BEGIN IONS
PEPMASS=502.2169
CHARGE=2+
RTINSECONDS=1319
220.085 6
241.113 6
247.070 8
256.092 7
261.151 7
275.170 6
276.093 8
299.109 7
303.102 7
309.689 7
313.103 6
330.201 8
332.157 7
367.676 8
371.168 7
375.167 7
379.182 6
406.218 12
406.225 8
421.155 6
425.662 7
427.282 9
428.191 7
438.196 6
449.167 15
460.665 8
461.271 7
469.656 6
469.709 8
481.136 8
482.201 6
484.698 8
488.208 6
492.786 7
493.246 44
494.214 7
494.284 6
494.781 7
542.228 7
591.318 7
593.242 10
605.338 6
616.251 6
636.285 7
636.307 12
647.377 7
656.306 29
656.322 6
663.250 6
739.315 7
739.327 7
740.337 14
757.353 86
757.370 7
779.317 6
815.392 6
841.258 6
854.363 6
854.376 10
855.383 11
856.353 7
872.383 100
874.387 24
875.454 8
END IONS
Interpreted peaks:
  247.07 b2+
  275.17 y2+
  379.18 y6++
  406.22 y3+
  493.25 y4+
  656.31 y5+
  740.34 y6-NH3+
  757.35 y6+
  854.38 y7-H2O+
  855.38 y7-H2O+ iso1
  872.38 y7+
Best match: MDTYSMQK
Probability correct: 99%
Mods: none
Precursor mass error: +4.2 ppm
Explained intensity: 45%
Backbone bonds with an ion: 6 of 7
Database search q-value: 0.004
Protein's organism: Candidatus Lokiarchaeum
Neutral mass: 1002.419 Da
Residues whose order the peaks leave open: Q7-K8

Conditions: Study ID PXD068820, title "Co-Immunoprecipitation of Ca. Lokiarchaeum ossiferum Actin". Sample: Candidatus Lokiarchaeum ossiferum. Recorded for this sample: material: formaldehyde-crosslinked cell lysate; treatment: anti-Lokiactin antibody pull-down; extract: immunoprecipitation, on-bead digest. Protein cleavage by trypsin. Instrument = timsTOF HT.